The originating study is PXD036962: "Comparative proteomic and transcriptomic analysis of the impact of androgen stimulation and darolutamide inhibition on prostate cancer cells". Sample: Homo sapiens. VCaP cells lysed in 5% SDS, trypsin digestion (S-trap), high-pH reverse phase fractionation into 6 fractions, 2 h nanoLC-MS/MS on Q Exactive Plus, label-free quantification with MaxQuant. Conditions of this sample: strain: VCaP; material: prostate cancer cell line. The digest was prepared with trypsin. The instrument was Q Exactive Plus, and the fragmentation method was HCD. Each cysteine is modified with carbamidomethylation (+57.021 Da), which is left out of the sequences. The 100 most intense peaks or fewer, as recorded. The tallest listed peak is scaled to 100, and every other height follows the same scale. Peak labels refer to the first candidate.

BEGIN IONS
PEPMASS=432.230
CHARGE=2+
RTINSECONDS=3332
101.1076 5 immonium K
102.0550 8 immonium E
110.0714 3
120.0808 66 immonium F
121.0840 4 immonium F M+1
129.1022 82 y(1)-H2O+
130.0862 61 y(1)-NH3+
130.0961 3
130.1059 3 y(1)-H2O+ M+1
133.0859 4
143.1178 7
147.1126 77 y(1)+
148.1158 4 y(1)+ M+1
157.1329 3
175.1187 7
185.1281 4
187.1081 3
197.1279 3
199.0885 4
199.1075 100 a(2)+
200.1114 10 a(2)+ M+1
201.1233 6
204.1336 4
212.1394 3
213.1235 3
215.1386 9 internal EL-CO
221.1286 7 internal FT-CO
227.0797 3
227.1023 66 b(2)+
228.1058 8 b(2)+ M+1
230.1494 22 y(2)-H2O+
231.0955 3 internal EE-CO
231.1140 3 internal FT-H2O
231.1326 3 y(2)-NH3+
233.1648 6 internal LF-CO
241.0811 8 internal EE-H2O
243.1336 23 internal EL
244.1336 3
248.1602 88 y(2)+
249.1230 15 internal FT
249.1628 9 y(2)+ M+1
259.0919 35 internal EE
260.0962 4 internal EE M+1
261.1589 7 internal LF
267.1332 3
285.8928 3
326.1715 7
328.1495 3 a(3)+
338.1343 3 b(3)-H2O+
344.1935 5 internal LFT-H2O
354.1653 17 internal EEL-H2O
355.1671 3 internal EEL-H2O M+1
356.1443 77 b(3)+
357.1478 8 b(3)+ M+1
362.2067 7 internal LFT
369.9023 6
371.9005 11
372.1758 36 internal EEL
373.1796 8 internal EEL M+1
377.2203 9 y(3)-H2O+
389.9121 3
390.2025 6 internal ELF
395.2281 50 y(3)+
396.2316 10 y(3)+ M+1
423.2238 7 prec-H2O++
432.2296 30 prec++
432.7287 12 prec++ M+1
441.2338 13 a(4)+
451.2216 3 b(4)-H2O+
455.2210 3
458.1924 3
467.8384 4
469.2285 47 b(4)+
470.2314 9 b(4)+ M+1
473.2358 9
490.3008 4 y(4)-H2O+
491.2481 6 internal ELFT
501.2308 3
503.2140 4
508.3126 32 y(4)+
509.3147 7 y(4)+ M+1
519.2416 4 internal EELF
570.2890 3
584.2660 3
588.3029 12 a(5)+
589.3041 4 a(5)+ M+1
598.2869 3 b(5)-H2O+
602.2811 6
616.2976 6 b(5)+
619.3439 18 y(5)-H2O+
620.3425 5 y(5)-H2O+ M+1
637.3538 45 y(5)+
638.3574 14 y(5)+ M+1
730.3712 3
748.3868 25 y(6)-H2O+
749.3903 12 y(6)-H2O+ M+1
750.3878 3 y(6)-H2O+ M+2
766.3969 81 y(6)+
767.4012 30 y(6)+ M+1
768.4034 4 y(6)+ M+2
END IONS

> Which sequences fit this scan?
{"PEELFTK": 0.99}

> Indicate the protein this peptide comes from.
Serine/threonine-protein kinase 24 (STK24, Q9Y6E0), residues 32 to 38; the same sequence is also encoded elsewhere (other genes: 2).

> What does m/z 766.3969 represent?
The peak at m/z 766.3969 comes from y(6)+, that is, the last 6 residues (EELFTK), charge 1+.

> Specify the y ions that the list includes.
y1, y2, y3, y4, y5 and y6.

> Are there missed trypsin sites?
Zero.